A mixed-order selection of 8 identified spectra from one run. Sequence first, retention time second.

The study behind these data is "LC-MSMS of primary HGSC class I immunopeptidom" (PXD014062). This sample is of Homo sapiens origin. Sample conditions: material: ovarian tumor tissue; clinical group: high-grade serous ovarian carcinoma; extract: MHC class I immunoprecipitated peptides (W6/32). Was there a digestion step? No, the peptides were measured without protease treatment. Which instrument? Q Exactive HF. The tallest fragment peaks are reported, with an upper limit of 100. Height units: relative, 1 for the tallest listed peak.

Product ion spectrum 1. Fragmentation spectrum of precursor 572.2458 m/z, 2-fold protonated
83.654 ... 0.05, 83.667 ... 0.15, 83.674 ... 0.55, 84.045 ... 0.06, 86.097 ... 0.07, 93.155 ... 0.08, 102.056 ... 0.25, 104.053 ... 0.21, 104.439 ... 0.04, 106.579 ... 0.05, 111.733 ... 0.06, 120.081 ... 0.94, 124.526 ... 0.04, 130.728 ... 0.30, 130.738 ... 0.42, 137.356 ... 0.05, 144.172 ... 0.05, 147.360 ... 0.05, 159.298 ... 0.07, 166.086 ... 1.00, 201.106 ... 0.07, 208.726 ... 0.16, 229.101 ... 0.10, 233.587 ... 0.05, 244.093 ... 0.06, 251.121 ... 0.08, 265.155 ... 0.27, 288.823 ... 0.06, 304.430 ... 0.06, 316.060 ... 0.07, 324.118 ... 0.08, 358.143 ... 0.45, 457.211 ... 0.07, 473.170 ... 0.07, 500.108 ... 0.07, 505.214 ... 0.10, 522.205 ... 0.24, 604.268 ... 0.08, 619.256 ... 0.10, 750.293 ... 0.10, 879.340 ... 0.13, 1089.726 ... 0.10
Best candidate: FMQDPMEVF, 99%
Annotated peaks: 84.045 -> Imm-E-H2O, 102.056 -> Imm-E, 104.053 -> Imm-M, 120.081 -> Imm-F, 166.086 -> y1, 201.106 -> int. PM-CO, 229.101 -> int. PM, 244.093 -> int. QD, 251.121 -> a2, 265.155 -> y2, 358.143 -> int. PME, 457.211 -> int. PMEV, 473.170 -> int. DPME, 522.205 -> b4, 619.256 -> b5, 750.293 -> b6, 879.340 -> b7
Elution time: 102.2 minutes

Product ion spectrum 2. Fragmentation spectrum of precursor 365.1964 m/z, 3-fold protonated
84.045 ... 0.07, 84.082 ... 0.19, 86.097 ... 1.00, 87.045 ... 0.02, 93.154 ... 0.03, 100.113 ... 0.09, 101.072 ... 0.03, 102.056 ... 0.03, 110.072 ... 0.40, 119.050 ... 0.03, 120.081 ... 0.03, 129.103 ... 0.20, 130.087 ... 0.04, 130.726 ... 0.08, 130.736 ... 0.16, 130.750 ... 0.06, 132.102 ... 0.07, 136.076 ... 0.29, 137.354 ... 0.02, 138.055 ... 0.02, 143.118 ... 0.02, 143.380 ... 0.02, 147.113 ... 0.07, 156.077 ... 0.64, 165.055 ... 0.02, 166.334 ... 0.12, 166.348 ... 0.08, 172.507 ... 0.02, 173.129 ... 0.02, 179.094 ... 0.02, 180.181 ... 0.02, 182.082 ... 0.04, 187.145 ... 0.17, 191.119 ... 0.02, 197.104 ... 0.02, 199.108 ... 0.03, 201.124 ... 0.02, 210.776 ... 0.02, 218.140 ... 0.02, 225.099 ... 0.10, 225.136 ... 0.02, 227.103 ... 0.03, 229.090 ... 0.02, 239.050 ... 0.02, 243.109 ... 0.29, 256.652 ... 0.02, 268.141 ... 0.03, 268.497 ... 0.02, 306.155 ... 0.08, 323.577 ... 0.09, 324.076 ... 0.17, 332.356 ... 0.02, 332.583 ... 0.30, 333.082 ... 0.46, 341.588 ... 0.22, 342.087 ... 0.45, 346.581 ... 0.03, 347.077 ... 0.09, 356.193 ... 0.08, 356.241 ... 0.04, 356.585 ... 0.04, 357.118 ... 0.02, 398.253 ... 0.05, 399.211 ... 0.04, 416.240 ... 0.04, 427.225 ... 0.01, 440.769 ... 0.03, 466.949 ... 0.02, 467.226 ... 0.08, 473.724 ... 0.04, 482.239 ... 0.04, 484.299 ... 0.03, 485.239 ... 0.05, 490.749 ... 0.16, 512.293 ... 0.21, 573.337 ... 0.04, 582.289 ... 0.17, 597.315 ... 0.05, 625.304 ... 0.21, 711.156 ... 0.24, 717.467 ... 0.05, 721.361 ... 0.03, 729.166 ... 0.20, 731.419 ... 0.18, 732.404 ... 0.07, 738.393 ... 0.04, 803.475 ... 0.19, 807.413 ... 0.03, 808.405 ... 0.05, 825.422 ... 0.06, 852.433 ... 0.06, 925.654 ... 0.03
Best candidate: IQRNPEISH, 99%
Annotated peaks: 84.045 -> Imm-E-H2O, 86.097 -> Imm-L/I, 101.072 -> Imm-Q, 102.056 -> Imm-E, 110.072 -> Imm-H, 156.077 -> y1, 191.119 -> b3-NH3++, 225.099 -> y2-H2O, 243.109 -> y2, 256.652 -> b4++, 356.193 -> y3, 398.253 -> b3, 399.211 -> int. QRN, 467.226 -> y4-H2O, 482.239 -> y8-NH3++, 484.299 -> a4, 485.239 -> y4, 490.749 -> y8++, 512.293 -> b4, 582.289 -> y5, 721.361 -> b6-NH3, 738.393 -> b6, 852.433 -> y7
Elution time: 19.4 minutes

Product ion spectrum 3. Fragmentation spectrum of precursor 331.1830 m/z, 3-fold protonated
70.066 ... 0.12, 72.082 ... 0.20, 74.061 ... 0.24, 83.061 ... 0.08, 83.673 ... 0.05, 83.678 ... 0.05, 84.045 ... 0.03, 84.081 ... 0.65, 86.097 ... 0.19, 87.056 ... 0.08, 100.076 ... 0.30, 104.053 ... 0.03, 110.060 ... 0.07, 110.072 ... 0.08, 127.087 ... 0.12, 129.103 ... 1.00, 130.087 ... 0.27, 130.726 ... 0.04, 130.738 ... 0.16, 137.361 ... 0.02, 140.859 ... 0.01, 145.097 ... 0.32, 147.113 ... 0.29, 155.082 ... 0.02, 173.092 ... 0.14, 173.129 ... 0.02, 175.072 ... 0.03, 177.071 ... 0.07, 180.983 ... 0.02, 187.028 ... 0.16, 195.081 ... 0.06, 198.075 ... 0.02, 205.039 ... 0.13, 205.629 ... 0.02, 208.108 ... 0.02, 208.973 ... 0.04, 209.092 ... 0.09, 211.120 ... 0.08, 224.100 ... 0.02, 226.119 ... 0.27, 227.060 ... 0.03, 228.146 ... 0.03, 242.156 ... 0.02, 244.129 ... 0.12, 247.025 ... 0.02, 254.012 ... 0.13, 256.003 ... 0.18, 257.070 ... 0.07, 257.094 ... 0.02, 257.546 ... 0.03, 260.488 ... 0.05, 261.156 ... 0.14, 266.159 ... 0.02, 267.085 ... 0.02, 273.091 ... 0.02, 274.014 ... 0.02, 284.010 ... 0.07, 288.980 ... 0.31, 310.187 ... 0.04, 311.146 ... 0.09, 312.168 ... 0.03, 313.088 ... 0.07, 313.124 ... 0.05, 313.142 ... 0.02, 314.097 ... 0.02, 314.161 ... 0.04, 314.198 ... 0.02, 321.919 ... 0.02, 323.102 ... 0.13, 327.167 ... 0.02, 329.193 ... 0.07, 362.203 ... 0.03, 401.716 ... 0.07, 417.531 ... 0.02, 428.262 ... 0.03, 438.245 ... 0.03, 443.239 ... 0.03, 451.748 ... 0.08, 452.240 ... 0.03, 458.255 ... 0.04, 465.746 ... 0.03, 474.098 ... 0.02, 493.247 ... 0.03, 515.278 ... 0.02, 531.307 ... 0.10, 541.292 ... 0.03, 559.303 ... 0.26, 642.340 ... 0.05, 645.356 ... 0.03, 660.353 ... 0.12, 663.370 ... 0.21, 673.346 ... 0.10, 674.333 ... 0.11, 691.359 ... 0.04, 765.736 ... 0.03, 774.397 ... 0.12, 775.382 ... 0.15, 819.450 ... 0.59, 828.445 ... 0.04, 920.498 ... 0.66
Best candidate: ATARVMTNK, 98%
Annotated peaks: 72.082 -> Imm-V, 74.061 -> y1++, 84.081 -> Imm-K-NH3, 87.056 -> Imm-N, 104.053 -> Imm-M, 129.103 -> y1-H2O, 130.087 -> y1-NH3, 145.097 -> a2, 147.113 -> y1, 155.082 -> b2-H2O, 173.092 -> b2, 226.119 -> b3-H2O, 244.129 -> b3, 261.156 -> y2, 329.193 -> int. TAR, 362.203 -> y3, 401.716 -> y7-NH3++, 428.262 -> int. TARV, 451.748 -> y8-H2O++, 452.240 -> y8-NH3++, 458.255 -> int. ARVM, 493.247 -> y4, 819.450 -> y7, 920.498 -> y8
Elution time: 13.6 minutes

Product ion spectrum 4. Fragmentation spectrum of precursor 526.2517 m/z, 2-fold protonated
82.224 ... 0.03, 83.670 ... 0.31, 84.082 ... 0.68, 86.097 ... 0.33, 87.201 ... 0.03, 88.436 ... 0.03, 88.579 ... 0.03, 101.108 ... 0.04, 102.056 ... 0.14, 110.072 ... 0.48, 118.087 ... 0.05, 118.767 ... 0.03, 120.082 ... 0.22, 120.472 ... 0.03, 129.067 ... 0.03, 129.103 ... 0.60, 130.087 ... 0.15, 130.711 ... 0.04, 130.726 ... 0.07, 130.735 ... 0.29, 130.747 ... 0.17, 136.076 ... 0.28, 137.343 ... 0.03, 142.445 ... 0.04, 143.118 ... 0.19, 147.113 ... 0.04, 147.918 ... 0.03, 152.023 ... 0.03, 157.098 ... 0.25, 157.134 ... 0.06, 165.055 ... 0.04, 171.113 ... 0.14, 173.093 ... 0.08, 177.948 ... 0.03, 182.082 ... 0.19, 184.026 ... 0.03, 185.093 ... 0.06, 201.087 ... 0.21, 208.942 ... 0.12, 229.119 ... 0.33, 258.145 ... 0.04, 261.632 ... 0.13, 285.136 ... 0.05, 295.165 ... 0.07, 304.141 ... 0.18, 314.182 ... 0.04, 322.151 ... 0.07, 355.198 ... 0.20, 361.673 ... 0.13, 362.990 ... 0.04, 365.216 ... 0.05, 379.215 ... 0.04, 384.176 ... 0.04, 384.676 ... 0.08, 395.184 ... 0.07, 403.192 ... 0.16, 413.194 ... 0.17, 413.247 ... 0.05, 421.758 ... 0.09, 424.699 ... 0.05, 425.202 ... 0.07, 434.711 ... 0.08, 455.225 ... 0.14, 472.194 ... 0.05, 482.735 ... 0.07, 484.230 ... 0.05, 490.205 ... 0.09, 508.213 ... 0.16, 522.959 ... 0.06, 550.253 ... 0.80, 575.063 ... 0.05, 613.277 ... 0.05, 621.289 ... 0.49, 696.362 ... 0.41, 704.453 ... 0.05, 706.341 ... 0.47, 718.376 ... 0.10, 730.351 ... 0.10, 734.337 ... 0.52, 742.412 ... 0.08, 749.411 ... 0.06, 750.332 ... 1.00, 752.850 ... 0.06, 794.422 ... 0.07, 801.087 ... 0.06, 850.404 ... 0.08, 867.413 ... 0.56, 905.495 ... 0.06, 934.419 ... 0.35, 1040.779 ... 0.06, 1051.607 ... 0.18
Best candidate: SPHFQHAEV, 99%
Annotated peaks: 102.056 -> Imm-E, 110.072 -> Imm-H, 118.087 -> y1, 120.082 -> Imm-F, 157.098 -> a2, 185.093 -> b2, 229.119 -> y2-H2O, 304.141 -> b3-H2O, 322.151 -> b3, 403.192 -> b7++, 413.194 -> int. HFQ, 425.202 -> y7-H2O++, 455.225 -> y4, 482.735 -> y8++, 484.230 -> int. FQHA, 550.253 -> int. HFQH, 706.341 -> a6, 730.351 -> y6, 734.337 -> b6, 867.413 -> y7, 934.419 -> b8
Elution time: 35.7 minutes

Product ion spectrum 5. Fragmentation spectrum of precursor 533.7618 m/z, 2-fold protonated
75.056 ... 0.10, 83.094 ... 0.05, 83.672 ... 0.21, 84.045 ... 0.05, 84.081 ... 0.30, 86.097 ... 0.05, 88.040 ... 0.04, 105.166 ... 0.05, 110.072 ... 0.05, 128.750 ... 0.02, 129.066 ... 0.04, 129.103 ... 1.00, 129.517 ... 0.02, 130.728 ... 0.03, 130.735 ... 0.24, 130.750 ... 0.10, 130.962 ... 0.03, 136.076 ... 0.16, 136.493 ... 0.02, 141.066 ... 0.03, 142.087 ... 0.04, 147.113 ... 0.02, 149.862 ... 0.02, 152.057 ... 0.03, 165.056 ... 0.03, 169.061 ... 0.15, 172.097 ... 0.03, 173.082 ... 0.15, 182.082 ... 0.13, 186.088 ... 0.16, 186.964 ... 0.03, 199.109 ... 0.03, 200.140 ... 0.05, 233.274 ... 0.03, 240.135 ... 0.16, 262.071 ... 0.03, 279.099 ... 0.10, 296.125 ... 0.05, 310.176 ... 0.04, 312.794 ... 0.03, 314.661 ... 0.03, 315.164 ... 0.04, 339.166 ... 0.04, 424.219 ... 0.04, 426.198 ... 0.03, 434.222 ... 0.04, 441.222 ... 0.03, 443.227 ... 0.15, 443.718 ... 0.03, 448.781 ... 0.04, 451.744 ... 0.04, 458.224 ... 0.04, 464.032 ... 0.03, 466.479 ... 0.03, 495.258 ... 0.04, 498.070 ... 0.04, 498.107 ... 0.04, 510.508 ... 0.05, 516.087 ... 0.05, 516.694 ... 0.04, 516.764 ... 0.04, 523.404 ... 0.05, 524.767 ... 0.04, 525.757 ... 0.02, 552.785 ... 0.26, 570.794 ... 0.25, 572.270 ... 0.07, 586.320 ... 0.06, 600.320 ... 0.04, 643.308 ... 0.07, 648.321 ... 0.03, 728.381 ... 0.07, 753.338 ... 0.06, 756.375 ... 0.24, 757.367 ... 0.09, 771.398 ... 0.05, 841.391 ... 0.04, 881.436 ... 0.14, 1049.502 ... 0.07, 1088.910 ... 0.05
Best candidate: GQKEEAKNY, 99%
Annotated peaks: 84.045 -> Imm-E-H2O, 84.081 -> Imm-K-NH3, 136.076 -> Imm-Y, 169.061 -> b2-NH3, 182.082 -> y1, 186.088 -> b2, 279.099 -> y2-NH3, 296.125 -> y2, 424.219 -> y3, 426.198 -> b4-NH3, 434.222 -> b8-H2O++, 441.222 -> y7++, 443.227 -> b4, 458.224 -> int. KEEA, 495.258 -> y4, 572.270 -> b5, 643.308 -> b6, 753.338 -> y6, 771.398 -> b7, 881.436 -> y7
Elution time: 12.0 minutes

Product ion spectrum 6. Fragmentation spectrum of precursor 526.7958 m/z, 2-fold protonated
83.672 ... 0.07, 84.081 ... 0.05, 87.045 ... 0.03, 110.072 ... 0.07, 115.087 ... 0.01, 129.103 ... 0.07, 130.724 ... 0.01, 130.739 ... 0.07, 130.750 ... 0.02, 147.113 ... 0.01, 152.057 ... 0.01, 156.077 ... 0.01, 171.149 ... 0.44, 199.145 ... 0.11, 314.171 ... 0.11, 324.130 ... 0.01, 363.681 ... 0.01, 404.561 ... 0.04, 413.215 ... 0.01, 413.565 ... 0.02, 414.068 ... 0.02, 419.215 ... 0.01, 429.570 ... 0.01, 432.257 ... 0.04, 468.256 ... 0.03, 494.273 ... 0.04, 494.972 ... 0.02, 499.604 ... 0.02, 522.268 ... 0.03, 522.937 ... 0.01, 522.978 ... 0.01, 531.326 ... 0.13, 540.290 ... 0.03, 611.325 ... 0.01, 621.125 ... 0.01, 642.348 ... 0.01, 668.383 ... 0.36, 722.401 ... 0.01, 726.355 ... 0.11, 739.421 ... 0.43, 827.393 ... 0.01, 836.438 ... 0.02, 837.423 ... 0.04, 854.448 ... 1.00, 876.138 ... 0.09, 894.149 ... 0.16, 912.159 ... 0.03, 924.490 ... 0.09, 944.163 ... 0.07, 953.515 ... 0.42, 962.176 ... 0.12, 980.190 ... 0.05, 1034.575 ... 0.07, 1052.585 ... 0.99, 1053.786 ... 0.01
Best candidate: VVDAHVREK, 99%
Annotated peaks: 84.081 -> Imm-K-NH3, 110.072 -> Imm-H, 129.103 -> y1-H2O, 147.113 -> y1, 171.149 -> a2, 199.145 -> b2, 314.171 -> b3, 324.130 -> int. DAH, 419.215 -> y7-NH3++, 432.257 -> y3, 468.256 -> y8-H2O++, 494.273 -> a5, 522.268 -> b5, 531.326 -> y4, 668.383 -> y5, 722.401 -> y6-NH3, 739.421 -> y6, 836.438 -> y7-H2O, 837.423 -> y7-NH3, 854.448 -> y7, 953.515 -> y8, 1052.585 -> p
Elution time: 13.0 minutes

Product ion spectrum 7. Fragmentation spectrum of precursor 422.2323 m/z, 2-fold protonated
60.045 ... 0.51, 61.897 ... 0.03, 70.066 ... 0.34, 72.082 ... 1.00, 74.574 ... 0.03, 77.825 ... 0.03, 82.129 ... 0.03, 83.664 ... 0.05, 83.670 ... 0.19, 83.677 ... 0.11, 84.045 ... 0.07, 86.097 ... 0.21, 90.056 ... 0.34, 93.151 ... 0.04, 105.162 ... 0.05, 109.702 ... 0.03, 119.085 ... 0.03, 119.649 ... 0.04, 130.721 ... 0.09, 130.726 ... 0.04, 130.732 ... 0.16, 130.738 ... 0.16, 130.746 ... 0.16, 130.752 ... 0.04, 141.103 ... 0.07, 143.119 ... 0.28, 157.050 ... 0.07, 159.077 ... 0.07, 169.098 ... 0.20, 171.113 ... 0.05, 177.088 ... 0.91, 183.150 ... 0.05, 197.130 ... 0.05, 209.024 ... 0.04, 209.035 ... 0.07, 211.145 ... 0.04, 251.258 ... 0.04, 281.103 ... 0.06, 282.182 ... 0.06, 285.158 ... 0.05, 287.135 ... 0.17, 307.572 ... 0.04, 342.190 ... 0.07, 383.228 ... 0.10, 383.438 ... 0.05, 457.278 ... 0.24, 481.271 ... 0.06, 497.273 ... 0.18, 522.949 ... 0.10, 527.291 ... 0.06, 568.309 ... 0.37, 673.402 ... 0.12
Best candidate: APITGQVSA, 99%
Annotated peaks: 60.045 -> Imm-S, 70.066 -> Imm-P, 72.082 -> Imm-V, 84.045 -> Imm-Q-NH3, 86.097 -> Imm-L/I, 90.056 -> y1, 141.103 -> a2, 159.077 -> y2-H2O, 169.098 -> b2, 177.088 -> y2, 183.150 -> int. PI-CO, 211.145 -> int. PI, 282.182 -> b3, 285.158 -> int. GQV, 287.135 -> int. TGQ, 383.228 -> b4, 497.273 -> int. PITGQ, 568.309 -> b6
Elution time: 37.5 minutes

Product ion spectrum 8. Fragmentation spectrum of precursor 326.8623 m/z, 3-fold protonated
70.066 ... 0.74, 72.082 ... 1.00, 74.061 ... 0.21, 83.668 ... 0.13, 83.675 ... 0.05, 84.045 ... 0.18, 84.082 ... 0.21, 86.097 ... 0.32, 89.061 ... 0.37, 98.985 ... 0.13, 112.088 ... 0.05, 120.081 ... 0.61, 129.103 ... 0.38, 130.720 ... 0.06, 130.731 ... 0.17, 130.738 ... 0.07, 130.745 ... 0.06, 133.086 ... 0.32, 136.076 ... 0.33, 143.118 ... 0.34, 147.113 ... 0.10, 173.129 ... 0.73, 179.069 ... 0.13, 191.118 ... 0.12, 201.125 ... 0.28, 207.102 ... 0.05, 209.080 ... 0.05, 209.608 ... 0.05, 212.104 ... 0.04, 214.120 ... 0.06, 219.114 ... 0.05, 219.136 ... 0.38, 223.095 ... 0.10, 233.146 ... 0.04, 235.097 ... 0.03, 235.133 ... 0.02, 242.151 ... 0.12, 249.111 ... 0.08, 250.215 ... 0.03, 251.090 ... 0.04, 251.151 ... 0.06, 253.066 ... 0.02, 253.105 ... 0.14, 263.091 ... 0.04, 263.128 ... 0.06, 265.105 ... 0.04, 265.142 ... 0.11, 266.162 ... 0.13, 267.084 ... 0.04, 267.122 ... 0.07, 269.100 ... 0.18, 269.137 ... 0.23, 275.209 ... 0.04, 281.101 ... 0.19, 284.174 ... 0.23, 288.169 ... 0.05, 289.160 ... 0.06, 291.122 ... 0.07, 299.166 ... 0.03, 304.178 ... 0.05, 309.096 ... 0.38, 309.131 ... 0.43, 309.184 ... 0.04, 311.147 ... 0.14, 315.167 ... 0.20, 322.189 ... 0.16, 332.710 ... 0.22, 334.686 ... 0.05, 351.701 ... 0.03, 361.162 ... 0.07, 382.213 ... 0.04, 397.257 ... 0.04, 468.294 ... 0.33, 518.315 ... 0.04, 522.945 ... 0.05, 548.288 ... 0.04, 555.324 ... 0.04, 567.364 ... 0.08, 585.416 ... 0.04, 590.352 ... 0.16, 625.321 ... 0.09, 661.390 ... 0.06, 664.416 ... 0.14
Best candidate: TVNPVAIHK, 99%
Annotated peaks: 70.066 -> Imm-P, 72.082 -> Imm-V, 74.061 -> y1++, 84.082 -> Imm-K-NH3, 86.097 -> Imm-L/I, 129.103 -> y1-H2O, 147.113 -> y1, 173.129 -> a2, 201.125 -> b2, 266.162 -> y2-H2O, 284.174 -> y2, 315.167 -> b3, 322.189 -> int. AIH, 332.710 -> y6++, 397.257 -> y3, 468.294 -> y4, 567.364 -> y5, 664.416 -> y6
Elution time: 31.2 minutes